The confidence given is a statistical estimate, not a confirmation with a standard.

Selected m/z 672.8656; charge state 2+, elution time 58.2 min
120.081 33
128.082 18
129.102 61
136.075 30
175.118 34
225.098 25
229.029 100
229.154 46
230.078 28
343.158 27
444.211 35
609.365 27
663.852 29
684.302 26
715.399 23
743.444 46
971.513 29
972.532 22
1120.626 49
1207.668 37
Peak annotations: 175.118: y1 | 743.444: y7 | 1120.626: y10 | 1207.668: y11 | 225.098: b2 | 663.852: precursor-H2O++ | 136.075: imm(Y)
Call: HSYTLPIASSIR 0.90
Mods: none
Chemical formula: C60H97N17O18
Theoretical neutral mass: 1343.7197 Da
Backbone bonds with an ion: 4 of 11

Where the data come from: The biological source of the sample is Homo sapiens. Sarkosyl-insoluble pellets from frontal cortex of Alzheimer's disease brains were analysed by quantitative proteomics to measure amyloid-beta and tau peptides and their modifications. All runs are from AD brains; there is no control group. Sample conditions: material: frontal cortex; clinical group: Alzheimer's disease. The sample was digested using trypsin. The instrument in this experiment was Orbitrap Eclipse; ions were fragmented by HCD.